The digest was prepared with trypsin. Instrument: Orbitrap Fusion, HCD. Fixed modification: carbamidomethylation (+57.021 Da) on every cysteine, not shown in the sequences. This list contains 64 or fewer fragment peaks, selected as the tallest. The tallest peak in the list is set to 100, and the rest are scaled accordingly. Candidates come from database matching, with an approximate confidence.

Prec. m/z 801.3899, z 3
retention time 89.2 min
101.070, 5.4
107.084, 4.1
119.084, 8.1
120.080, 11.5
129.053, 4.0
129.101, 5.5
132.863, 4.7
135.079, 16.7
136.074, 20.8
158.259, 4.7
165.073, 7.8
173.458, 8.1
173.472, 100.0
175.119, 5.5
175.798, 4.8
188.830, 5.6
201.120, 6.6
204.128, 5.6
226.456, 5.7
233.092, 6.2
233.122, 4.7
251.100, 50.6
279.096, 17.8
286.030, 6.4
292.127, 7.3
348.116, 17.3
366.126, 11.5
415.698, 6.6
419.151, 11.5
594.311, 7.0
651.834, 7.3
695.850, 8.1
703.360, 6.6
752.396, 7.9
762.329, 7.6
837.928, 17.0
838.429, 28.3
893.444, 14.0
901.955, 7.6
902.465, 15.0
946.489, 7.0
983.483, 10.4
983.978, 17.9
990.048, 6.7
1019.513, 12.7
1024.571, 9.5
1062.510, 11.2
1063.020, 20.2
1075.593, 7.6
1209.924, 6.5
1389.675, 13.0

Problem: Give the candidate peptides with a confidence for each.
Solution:
#1 DYSAYQATISDLQDKIQDATR (99%)

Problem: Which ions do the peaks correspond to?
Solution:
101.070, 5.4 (imm Q)
107.084, 4.1 (unassigned)
119.084, 8.1 (unassigned)
120.080, 11.5 (unassigned)
129.053, 4.0 (unassigned)
129.101, 5.5 (unassigned)
132.863, 4.7 (unassigned)
135.079, 16.7 (unassigned)
136.074, 20.8 (imm Y)
158.259, 4.7 (unassigned)
165.073, 7.8 (unassigned)
173.458, 8.1 (unassigned)
173.472, 100.0 (unassigned)
175.119, 5.5 (y1)
175.798, 4.8 (unassigned)
188.830, 5.6 (unassigned)
201.120, 6.6 (unassigned)
204.128, 5.6 (unassigned)
226.456, 5.7 (unassigned)
233.092, 6.2 (unassigned)
233.122, 4.7 (unassigned)
251.100, 50.6 (a2)
279.096, 17.8 (b2)
286.030, 6.4 (unassigned)
292.127, 7.3 (unassigned)
348.116, 17.3 (b3-H2O)
366.126, 11.5 (b3)
415.698, 6.6 (unassigned)
419.151, 11.5 (b4-H2O)
594.311, 7.0 (y10++)
651.834, 7.3 (y11++)
695.850, 8.1 (unassigned)
703.360, 6.6 (y6)
752.396, 7.9 (unassigned)
762.329, 7.6 (unassigned)
837.928, 17.0 (y15++)
838.429, 28.3 (y15++ 13C)
893.444, 14.0 (y16-NH3++)
901.955, 7.6 (y16++)
902.465, 15.0 (y16++ 13C)
946.489, 7.0 (y8)
983.483, 10.4 (y17++)
983.978, 17.9 (y17++ 13C)
990.048, 6.7 (unassigned)
1019.513, 12.7 (unassigned)
1024.571, 9.5 (unassigned)
1062.510, 11.2 (y19++)
1063.020, 20.2 (y19++ 13C)
1075.593, 7.6 (unassigned)
1209.924, 6.5 (unassigned)
1389.675, 13.0 (y12)

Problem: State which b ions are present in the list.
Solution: b2 and b3.

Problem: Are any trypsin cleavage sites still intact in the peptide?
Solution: Number missed: 1, directly after K15.